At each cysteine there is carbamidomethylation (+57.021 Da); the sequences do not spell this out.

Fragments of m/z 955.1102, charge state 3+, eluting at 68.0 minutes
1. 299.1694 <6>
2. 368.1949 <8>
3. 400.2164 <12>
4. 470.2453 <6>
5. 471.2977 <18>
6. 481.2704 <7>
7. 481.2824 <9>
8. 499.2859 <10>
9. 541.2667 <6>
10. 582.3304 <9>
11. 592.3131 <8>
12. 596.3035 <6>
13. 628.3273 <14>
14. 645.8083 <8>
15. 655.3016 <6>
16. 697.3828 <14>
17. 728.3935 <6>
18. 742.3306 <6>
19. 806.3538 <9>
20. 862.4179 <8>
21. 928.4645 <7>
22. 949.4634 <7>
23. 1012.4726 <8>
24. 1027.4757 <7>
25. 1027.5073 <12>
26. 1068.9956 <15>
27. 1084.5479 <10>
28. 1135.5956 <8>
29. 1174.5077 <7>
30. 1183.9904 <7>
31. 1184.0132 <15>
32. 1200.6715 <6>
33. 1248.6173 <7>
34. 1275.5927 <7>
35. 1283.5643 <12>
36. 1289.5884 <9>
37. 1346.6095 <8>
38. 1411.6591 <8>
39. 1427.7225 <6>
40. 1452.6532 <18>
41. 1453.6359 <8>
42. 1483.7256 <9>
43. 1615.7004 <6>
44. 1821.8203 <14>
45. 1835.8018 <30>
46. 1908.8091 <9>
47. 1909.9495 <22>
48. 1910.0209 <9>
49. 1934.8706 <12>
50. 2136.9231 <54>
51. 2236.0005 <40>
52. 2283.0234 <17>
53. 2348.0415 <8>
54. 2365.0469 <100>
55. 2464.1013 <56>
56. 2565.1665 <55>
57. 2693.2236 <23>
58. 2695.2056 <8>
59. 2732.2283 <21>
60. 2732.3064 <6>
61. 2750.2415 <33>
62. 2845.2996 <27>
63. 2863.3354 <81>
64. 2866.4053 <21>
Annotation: y3 at 470.25 | y5 at 697.38 | y8 at 1027.51 | y10 at 1289.59 | y11 at 1452.65 | y12 at 1615.70 | y14 at 1835.80 | y15 at 1934.87 | y17 at 2136.92 | y18 at 2236.00 | y19 at 2365.05 | y20 at 2464.10 | y21 at 2565.17 | y22 at 2693.22 | y23 at 2750.24 | b3 at 299.17 | b4 at 400.22 | b5 at 499.29 | b6 at 628.33 | b12 at 1248.62 | b13 at 1411.66 | y19-NH3 at 2348.04 | y19-NH3^2 at 1174.51 | y23-H2O at 2732.23 | b5-H2O at 481.28 | p at 2863.34
Suggested sequence: IGQTVEVDSVGYYYFDSDQNLWHK (confidence 0.99)
Mods: none
Mass error: -1.7 ppm
Explained intensity: 63%
Bond coverage: 15 of 23
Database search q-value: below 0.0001
Precursor neutral mass: 2862.309 Da

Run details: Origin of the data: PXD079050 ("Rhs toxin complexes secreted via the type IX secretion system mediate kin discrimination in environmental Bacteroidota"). The sample analysed here came from Chryseobacterium nematophagum. The sample: material: culture supernatant (secreted proteins); genotype: wild type; time: overnight culture; extract: TCA precipitation. Enzymatic digestion was performed using trypsin. The experiment used timsTOF HT as its mass spectrometer.